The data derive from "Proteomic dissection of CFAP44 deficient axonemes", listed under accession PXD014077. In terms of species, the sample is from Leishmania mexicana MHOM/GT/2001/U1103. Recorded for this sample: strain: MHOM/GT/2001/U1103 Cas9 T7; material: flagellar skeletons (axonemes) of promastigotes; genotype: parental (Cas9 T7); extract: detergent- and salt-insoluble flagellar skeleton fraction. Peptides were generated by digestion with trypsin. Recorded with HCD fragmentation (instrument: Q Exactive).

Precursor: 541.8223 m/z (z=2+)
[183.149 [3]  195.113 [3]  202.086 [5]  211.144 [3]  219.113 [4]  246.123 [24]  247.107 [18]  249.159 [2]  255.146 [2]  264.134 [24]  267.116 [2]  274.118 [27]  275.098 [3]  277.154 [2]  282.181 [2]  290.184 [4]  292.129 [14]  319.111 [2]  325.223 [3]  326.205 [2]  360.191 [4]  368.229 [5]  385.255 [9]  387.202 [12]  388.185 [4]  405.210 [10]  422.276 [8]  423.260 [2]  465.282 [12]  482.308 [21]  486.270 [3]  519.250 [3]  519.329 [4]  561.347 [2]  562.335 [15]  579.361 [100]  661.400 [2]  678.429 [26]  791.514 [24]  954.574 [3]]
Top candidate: QYIVPPPIR - 0.99
Modifications: none
Molecular formula: C52H83N13O12
Calculated monoisotopic mass: 1081.6284 Da
Mass error: +1.5 ppm
Share of listed intensity explained: 78%
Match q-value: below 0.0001
Protein: Cilia- and flagella-associated protein 61 N-terminal domain-containing protein (LMXM_26_0650, E9AY44)
Location: 891-899
Species: Leishmania mexicana
Observed mass: 1081.630 Da
Fragment ions: int PI-CO 183.149, int PP 195.113, int PI 211.144, int YI-CO 249.159, a_2 264.134, b_2-H2O 274.118, int YI 277.154, y_5²⁺ 290.184, b_2 292.129, y_3-NH3 368.229, y_3 385.255, b_3-H2O 387.202, b_3-NH3 388.185, b_3 405.210, y_4-NH3 465.282, y_4 482.308, b_4-H2O 486.270, y_5-NH3 562.335, y_5 579.361, y_6-NH3 661.400, y_6 678.429, y_7 791.514, y_8 954.574